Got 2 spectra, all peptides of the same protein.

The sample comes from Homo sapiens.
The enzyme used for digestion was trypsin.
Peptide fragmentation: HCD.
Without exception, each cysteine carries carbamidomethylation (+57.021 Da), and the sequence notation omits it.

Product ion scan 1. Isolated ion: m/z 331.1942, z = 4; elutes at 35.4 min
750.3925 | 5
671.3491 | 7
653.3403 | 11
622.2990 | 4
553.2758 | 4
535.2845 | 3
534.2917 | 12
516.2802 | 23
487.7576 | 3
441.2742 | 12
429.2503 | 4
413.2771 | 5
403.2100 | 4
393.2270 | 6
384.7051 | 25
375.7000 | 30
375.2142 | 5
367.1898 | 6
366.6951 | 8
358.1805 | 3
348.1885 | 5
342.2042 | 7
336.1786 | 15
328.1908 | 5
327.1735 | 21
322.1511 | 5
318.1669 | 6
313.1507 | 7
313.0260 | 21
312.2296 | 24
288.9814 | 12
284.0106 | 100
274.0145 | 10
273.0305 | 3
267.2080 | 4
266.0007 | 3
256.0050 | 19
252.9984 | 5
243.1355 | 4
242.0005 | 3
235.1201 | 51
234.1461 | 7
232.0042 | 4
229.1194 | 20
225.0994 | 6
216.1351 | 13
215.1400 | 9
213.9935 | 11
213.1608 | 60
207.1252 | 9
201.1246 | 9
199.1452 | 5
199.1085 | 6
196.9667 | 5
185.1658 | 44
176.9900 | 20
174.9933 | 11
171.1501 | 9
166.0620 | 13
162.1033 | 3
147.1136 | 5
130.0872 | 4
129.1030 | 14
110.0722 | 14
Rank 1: IVVELPHSVNSK (99%)
Marked peaks:
mz,ion
110.0722,imm H
129.1030,y1-H2O
130.0872,y1-NH3
147.1136,y1
171.1501,internal VV-CO
185.1658,a2
199.1452,internal VV
201.1246,internal VE-CO
207.1252,internal PH-CO
213.1608,b2
215.1400,internal EL-CO
216.1351,y2-H2O
225.0994,internal HS
229.1194,internal VE
234.1461,y2
235.1201,internal PH
243.1355,internal EL
312.2296,b3
322.1511,internal PHS
327.1735,y6-H2O^2
328.1908,internal VVE
336.1786,y6^2
342.2042,internal VEL
348.1885,y3
375.7000,y7-H2O^2
384.7051,y7^2
413.2771,a4
429.2503,y4-H2O
441.2742,b4
516.2802,y5-H2O
534.2917,y5
622.2990,internal PHSVNS
653.3403,y6-H2O
671.3491,y6
750.3925,y7-H2O

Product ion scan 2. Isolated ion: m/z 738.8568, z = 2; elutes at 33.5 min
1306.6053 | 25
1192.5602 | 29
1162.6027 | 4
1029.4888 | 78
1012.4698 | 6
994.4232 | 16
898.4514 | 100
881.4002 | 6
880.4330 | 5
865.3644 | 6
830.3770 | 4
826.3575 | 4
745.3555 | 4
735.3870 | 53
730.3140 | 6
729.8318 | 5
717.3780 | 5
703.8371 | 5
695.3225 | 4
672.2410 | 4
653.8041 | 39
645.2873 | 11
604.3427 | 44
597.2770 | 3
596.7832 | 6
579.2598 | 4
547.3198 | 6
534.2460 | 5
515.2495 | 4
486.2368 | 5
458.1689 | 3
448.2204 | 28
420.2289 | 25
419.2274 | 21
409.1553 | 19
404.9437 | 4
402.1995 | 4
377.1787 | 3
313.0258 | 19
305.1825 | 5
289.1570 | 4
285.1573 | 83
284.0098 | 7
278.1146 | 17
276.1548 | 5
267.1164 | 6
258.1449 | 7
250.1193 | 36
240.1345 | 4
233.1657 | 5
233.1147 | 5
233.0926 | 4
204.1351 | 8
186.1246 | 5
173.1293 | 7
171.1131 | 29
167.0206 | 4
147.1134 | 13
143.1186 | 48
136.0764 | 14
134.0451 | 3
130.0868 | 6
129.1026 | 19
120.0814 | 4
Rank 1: AVNYMYMGKNTGK (99%)
Marked peaks:
mz,ion
129.1026,y1-H2O
130.0868,y1-NH3
136.0764,imm Y
143.1186,a2
147.1134,y1
171.1131,b2
186.1246,y2-H2O
204.1351,y2
250.1193,internal NY-CO
278.1146,internal NY
285.1573,b3
305.1825,y3
402.1995,y4-NH3
409.1553,internal NYM
419.2274,y4
420.2289,a4
448.2204,b4
515.2495,y9^2
547.3198,y5
579.2598,b5
596.7832,y10^2
604.3427,y6
645.2873,y11-NH3^2
653.8041,y11^2
717.3780,y7-H2O
735.3870,y7
880.4330,y8-H2O
898.4514,y8
1012.4698,y9-NH3
1029.4888,y9
1192.5602,y10
1306.6053,y11

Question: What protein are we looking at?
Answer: Prostaglandin reductase 3 (PTGR3, Q8N4Q0).

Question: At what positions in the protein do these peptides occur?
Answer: AVNYMYMGKNTGK (352-364), IVVELPHSVNSK (365-376).

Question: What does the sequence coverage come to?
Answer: Of 377 residues, they cover 25 (7%).